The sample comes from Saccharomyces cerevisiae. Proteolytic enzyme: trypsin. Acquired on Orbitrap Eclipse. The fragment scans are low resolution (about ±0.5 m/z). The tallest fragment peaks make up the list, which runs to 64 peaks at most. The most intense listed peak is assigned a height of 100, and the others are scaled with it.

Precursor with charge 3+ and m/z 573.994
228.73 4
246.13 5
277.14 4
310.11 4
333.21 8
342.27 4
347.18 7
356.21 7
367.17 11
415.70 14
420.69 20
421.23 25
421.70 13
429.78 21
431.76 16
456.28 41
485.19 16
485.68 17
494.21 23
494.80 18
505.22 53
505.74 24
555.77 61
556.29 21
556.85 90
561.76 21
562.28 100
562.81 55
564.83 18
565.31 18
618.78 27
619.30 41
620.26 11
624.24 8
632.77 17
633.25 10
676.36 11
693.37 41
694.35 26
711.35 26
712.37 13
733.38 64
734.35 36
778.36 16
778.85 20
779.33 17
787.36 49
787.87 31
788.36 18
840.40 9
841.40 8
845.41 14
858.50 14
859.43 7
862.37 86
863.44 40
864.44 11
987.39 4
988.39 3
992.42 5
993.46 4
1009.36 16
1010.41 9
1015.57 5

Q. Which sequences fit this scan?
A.
1. EKILNIFENYPIVK: firm, 99%

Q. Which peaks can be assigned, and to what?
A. y2 (246.13), y4 (456.28), y4^2+ (228.73), y5 (619.30), y5^2+ (310.11), y6 (733.38), y6^2+ (367.17), y7 (862.37), y7^2+ (431.76), y8 (1009.36), y8^2+ (505.22), y9^2+ (562.28), y10^2+ (618.78), b6 (711.35), b6^2+ (356.21), b7 (858.50), b7^2+ (429.78), b8 (987.39), b8^2+ (494.21), b10^2+ (632.77), b13^2+ (787.36), y7-17 (845.41), y8-17 (992.42), b6-18 (693.37), b7-18 (840.40), b7-18^2+ (420.69), b8-18^2+ (485.19), b13-18^2+ (778.36), y5 iso1 (620.26), b6 iso1 (712.37), y6 iso1 (734.35), b7 iso1 (859.43), y7 iso1 (863.44), y8-17 iso1 (993.46), y8 iso1 (1010.41)

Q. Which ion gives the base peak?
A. m/z 562.28 is assigned as y9^2+, that is, the last 9 residues (IFENYPIVK), charge 2+.

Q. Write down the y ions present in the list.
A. y2, y4, y5, y6, y7, y8, y9 and y10.

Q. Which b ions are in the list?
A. b6, b7, b8, b10 and b13.

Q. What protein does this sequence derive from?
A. General transcription and DNA repair factor IIH subunit TFB1 (TFB1, P32776), residues 254 to 267.